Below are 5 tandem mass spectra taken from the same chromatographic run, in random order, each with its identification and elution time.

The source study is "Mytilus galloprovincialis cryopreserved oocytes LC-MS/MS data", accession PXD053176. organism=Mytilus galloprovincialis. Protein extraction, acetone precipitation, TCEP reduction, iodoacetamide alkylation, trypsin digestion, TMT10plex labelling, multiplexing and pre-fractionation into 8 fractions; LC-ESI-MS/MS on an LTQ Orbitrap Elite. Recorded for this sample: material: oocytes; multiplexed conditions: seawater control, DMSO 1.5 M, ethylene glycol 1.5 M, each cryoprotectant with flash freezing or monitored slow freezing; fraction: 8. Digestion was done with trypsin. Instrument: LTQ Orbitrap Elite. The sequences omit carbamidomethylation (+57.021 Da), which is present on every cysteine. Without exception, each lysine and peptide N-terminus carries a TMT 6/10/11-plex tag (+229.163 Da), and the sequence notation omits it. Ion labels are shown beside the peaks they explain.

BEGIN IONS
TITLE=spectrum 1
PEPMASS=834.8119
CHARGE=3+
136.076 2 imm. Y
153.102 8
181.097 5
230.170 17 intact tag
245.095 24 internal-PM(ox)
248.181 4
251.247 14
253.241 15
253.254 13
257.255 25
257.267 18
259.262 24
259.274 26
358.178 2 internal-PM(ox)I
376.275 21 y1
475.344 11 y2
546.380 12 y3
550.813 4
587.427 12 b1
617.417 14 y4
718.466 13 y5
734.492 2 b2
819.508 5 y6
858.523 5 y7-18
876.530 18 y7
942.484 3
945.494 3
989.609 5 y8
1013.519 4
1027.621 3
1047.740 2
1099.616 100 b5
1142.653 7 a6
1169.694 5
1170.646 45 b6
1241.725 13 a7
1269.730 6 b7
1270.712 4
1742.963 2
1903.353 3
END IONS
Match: KFYSDAVPM(ox)IGTTAAVK
Conf.: 99%
Not ruled out: none
RT: 121.2 min

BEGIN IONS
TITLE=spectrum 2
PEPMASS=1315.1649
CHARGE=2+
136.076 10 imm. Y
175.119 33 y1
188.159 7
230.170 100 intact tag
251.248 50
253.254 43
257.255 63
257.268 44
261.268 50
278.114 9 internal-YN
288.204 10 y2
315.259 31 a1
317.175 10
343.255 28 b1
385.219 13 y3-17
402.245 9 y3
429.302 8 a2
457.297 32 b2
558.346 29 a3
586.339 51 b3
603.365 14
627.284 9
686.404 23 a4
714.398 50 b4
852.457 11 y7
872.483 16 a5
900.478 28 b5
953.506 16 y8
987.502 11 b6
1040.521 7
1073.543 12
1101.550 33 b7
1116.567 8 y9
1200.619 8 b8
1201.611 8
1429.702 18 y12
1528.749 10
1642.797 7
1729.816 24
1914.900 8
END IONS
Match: LNEQWSNVANQYTSSIYNIR
Conf.: 99%
Not ruled out: none
RT: 159.3 min

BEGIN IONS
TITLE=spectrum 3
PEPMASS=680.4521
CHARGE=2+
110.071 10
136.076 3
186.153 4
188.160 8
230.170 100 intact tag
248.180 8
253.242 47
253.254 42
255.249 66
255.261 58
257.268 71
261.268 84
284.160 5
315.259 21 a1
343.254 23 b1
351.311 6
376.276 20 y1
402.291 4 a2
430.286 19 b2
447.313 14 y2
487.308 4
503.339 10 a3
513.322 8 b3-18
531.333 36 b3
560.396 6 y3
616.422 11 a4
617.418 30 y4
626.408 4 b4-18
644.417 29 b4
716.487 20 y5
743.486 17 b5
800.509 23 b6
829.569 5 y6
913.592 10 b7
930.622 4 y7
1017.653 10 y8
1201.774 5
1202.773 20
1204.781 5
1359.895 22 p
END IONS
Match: LSTIVGLAK
Conf.: 99%
Not ruled out: none
RT: 138.0 min

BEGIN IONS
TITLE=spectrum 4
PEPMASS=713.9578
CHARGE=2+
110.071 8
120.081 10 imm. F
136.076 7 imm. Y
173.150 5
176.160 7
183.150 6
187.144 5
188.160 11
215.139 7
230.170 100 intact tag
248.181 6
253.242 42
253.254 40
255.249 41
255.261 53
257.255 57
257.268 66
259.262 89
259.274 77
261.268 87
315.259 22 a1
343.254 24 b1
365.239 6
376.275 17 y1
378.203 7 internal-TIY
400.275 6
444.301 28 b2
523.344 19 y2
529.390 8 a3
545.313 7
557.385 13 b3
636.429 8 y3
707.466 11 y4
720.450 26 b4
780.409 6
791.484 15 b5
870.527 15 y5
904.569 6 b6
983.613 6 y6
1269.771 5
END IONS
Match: LTIYALFK
Conf.: 99%
Not ruled out: none
RT: 172.4 min

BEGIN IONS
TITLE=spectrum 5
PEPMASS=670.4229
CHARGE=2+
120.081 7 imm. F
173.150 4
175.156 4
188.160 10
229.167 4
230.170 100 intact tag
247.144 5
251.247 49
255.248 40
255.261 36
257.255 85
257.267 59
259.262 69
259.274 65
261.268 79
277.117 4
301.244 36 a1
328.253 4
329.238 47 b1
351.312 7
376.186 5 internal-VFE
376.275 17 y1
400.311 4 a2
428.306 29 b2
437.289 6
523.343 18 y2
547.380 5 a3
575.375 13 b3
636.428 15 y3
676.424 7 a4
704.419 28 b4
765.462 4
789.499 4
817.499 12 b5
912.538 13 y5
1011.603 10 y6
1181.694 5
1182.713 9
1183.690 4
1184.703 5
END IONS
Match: VVFELFK
Conf.: 99%
Not ruled out: none
RT: 166.3 min